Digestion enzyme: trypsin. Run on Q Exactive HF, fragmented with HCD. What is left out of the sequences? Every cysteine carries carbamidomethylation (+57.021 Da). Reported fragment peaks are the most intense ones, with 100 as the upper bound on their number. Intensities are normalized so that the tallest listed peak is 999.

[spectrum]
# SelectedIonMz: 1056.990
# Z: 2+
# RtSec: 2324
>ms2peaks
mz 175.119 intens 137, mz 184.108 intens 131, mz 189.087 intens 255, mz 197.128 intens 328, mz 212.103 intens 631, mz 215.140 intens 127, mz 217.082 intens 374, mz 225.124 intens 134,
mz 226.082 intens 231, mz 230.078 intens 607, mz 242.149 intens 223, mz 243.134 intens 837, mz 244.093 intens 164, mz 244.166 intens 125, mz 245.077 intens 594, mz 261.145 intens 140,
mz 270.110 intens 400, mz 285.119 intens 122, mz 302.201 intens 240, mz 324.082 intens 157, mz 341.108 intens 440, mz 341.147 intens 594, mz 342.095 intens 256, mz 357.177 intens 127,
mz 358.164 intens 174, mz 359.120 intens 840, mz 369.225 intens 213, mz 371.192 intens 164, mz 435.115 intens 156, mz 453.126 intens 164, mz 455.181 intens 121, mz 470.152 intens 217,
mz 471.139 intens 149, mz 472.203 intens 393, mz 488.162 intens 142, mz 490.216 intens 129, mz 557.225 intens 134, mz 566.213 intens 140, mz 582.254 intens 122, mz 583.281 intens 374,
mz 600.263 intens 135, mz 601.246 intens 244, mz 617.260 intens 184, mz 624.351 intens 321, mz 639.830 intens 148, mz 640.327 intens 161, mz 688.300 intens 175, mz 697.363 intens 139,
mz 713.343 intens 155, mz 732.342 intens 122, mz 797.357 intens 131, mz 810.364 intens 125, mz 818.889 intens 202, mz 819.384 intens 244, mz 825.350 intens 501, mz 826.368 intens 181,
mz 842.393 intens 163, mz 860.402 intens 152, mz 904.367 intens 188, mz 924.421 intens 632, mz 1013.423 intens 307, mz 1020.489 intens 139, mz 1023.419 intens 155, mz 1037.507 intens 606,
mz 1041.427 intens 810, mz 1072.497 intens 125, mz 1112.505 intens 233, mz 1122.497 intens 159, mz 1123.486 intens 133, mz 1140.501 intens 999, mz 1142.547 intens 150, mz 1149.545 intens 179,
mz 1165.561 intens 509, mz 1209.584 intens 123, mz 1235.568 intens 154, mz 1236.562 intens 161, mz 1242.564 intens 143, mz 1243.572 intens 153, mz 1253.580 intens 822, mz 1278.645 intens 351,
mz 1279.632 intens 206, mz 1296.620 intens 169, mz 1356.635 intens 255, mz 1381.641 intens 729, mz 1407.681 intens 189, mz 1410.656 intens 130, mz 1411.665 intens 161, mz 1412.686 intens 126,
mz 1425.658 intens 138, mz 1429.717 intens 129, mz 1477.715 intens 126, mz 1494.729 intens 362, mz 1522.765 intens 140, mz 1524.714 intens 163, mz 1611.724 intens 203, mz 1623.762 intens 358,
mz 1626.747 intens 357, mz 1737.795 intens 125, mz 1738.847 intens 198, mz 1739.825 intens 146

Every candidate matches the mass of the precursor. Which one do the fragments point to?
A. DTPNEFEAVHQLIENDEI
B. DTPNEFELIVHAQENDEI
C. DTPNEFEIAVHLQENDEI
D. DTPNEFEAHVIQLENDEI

The answer is D, DTPNEFEAHVIQLENDEI. Tally of matched b and y ions: 11 for A, 7 for B, 9 for C and 14 for D.

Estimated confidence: almost certain, 99%
Fragment annotation:
| m/z | ion |
|---|---|
| 189.087 | a2+ |
| 217.082 | b2+ |
| 243.134 | y2-H2O+ |
| 261.145 | y2+ |
| 341.108 | int END-H2O |
| 341.147 | int PNE |
| 357.177 | int LEN |
| 358.164 | y3-H2O+ |
| 359.120 | int END |
| 371.192 | int QLE |
| 472.203 | y4-H2O+ |
| 488.162 | int ENDE |
| 490.216 | y4+ |
| 557.225 | b5+ |
| 601.246 | y5-H2O+ |
| 617.260 | int PNEFE |
| 732.342 | y6+ |
| 842.393 | y7-H2O+ |
| 860.402 | y7+ |
| 904.367 | b8+ |
| 1023.419 | b9-H2O+ |
| 1041.427 | b9+ |
| 1112.505 | a10+ |
| 1122.497 | b10-H2O+ |
| 1123.486 | b10-NH3+ |
| 1140.501 | b10+ |
| 1235.568 | b11-H2O+ |
| 1236.562 | b11-NH3+ |
| 1253.580 | b11+ |
| 1381.641 | b12+ |
| 1477.715 | b13-NH3+ |
| 1494.729 | b13+ |
| 1623.762 | b14+ |
| 1737.795 | b15+ |